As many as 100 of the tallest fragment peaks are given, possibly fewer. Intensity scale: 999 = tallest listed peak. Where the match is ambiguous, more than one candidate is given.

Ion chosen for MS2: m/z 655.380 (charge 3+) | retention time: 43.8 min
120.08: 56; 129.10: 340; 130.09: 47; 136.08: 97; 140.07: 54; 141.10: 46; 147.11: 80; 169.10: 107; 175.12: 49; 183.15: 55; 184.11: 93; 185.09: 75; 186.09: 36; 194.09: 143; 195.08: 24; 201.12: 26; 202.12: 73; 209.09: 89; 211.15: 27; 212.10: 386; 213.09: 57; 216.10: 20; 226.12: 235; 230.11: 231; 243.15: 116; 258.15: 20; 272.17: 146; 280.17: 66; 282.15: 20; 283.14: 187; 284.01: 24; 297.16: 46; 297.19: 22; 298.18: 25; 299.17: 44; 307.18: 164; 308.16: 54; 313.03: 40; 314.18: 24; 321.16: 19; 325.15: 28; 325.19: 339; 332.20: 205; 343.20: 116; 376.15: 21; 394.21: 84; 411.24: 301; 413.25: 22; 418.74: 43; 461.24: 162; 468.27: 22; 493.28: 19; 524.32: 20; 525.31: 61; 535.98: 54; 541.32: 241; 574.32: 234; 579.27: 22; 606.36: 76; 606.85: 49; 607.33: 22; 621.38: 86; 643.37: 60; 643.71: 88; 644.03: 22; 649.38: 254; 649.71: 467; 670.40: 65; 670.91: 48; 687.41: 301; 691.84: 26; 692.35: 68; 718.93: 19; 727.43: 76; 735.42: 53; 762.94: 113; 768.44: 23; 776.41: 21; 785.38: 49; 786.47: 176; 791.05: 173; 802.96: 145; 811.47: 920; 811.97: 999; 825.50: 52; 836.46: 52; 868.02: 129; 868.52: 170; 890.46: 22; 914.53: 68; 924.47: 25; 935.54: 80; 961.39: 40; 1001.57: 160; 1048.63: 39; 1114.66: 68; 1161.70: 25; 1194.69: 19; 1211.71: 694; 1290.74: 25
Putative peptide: QTIPANKPLSQVLLEGQK
Confidence in the match: high
Formula: C87H150N24O27; Intensity explained: 74%; Source protein: E3 ubiquitin-protein ligase CBL-C (CBLC, Q9ULV8); Location: 286-303; Taxon: Homo sapiens; Measured neutral mass: 1963.118 Da; Order not fixed by the main ion series: Q1-T2, N6-K7, G16-Q17
Peak identities: 129.10 y1-H2O; 130.09 y1-NH3; 141.10 int. PA-CO; 147.11 y1; 169.10 int. PA; 183.15 int. IP-CO; 186.09 int. AN; 201.12 int. LS; 202.12 a2; 211.15 int. IP; 212.10 b2-H2O; 213.09 b2-NH3; 216.10 int. SQ; 230.11 b2; 243.15 int. NK; 258.15 y2-NH3; 280.17 int. PLS-H2O; 283.14 int. PAN; 298.18 int. PLS; 314.18 y3-H2O; 325.19 b3-H2O; 332.20 y3; 343.20 b3; 411.24 int. PANK; 461.24 y4; 493.28 b5-H2O; 525.31 int. PLSQV; 541.32 y15+++; 574.32 y5; 606.36 y11++; 607.33 b6-H2O; 649.38 precursor-H2O+++; 649.71 precursor-NH3+++; 687.41 y6; 727.43 y13++; 735.42 b7-H2O; 762.94 y14++; 786.47 y7; 802.96 y15-NH3++; 811.47 y15++; 811.97 y15++ M+1; 868.02 y16++; 868.52 y16++ M+1; 914.53 y8; 1001.57 y9; 1114.66 y10; 1194.69 y11-NH3; 1211.71 y11

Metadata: Sample organism: Homo sapiens. Ion dissociation was performed by HCD.